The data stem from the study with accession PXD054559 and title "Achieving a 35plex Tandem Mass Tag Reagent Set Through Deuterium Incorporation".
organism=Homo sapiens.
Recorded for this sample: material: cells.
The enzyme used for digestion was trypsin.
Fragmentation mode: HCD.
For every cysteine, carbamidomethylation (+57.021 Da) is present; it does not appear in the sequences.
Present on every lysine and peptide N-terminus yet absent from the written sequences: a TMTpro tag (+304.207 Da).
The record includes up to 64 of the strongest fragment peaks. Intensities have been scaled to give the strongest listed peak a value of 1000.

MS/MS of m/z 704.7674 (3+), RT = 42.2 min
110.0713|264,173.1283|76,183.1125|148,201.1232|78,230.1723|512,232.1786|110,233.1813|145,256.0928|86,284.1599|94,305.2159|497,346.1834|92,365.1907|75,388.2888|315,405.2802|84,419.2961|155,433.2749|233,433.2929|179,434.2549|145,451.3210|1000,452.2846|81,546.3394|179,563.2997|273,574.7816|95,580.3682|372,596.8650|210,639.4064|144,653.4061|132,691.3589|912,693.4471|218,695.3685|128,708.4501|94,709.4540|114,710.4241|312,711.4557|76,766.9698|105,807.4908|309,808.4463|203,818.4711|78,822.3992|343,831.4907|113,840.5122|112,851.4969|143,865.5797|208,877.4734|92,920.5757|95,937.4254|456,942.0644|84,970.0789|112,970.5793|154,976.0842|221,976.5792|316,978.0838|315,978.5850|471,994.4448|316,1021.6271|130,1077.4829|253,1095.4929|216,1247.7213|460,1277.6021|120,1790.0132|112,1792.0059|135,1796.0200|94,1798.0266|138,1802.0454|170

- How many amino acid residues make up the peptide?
  It has 10 residues.

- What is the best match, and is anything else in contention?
  QKPETLNLEK [near certain]

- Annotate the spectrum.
  305.2159 -> cleaved tag; 405.2802 -> a1; 433.2749 -> b1; 433.2929 -> b2++; 451.3210 -> y1; 546.3394 -> b4++; 580.3682 -> y2; 596.8650 -> b5++; 653.4061 -> b6++; 693.4471 -> y3; 710.4241 -> b7++; 766.9698 -> b8++; 807.4908 -> y4; 831.4907 -> b9++; 840.5122 -> y9++; 865.5797 -> b2; 920.5757 -> y5; 1021.6271 -> y6; 1247.7213 -> y8

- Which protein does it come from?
  Spindle and centriole-associated protein 1 (SPICE1, Q8N0Z3), residues 80 to 89.